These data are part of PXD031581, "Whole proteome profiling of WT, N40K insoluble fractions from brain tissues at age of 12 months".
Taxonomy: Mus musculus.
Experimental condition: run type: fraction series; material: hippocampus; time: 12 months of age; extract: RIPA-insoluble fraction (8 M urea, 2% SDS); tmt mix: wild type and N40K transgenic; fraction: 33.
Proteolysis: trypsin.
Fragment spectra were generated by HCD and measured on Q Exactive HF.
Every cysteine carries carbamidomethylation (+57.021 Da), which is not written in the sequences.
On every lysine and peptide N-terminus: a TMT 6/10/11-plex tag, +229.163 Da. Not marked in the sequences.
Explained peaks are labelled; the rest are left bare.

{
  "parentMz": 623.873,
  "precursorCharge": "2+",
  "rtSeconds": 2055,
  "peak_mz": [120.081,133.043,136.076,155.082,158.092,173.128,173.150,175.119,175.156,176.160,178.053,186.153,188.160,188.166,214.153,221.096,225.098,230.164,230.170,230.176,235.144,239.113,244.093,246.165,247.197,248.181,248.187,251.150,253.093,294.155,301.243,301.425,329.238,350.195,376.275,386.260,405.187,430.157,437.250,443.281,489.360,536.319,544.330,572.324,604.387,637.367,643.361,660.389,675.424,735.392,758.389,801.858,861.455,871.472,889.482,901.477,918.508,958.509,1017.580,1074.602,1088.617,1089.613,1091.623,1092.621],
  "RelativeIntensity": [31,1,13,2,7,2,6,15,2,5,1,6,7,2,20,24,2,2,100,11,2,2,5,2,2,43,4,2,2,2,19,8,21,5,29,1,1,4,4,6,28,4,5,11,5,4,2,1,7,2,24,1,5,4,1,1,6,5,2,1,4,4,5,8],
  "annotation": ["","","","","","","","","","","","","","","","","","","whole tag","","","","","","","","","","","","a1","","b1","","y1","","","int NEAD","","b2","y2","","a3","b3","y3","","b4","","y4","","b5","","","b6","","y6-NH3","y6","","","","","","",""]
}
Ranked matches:
1. VNEADIK | very strong
Elemental formula: C49[13C]8H97N11[15N]2O17 | Bond coverage: 6 of 6 | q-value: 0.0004 | Precursor neutral mass: 1245.731 Da